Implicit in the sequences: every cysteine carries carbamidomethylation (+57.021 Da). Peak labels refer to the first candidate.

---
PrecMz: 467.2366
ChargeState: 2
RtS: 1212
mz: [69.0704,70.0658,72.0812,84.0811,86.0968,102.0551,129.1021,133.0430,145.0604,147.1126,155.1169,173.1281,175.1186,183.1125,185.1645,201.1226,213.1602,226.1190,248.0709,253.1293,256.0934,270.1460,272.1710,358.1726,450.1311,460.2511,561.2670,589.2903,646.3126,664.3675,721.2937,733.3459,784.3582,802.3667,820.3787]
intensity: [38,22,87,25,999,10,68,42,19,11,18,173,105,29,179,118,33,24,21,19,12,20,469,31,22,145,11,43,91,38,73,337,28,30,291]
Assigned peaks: 175.1186 [y1]; 460.2511 [y4]; 589.2903 [y5]; 646.3126 [y6]; 733.3459 [y7]; 820.3787 [y8]; 201.1226 [b2]; 358.1726 [y7-H2O(2+)]; 802.3667 [y8-H2O]; 183.1125 [b2-H2O]; 270.1460 [b3-H2O]; 173.1281 [a2]; 145.0604 [internal-SG]; 72.0812 [V immonium]; 86.0968 [L/I immonium]; 102.0551 [E immonium]
Proposed sequence: ISSGEGVER (very strong, 99%)
Mods: none
Molecular formula: C37H64N12O16
Bond coverage: 6 of 8

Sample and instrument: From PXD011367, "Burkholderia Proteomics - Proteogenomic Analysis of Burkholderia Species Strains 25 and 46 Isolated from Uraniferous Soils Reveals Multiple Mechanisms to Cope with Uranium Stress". Species of origin: Burkholderia sp. H5.7(2011). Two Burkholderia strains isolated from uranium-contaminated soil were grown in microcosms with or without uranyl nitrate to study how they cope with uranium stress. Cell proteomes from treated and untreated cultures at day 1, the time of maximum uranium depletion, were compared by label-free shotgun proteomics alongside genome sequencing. The sample: strain: SRS-46; genome: SAMN08567954; material: cells; treatment: untreated (no uranium); dose: 0 µM uranium; time: 1 day; medium: 4 M medium with 0.04% yeast extract. Enzyme used for proteolysis: trypsin. The experiment used Q Exactive as its mass spectrometer.